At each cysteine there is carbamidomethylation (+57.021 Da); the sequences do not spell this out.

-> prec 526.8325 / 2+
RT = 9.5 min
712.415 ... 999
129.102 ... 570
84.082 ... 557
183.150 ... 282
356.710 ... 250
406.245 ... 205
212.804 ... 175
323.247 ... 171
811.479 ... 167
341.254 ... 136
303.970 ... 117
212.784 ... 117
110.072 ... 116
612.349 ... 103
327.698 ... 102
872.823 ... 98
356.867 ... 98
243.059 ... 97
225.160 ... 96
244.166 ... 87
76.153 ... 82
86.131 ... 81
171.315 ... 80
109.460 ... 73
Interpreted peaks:
712.415  y6+
356.710  y6++
811.479  y7+ +V
406.245  y7++
341.254  b3+ +KIV
225.160  b2-NH3+
323.247  b3-H2O+
84.082  immonium K-NH3
Proposed sequence: KIVPQKPSR
ID confidence: 0.90
Next best: none
Formula: C47H85N15O12
Calculated monoisotopic mass: 1051.6502 Da
Bond coverage: 2 of 8
Species: Mus musculus
Observed mass: 1051.650 Da
Residues whose order the peaks leave open: K1-I2, P4-R9

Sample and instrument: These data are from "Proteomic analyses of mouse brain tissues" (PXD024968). Sample: Mus musculus. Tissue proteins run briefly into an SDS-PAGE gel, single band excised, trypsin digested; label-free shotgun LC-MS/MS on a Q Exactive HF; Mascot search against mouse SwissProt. The protein sample was treated with trypsin for digestion. Acquired on Q Exactive HF with HCD.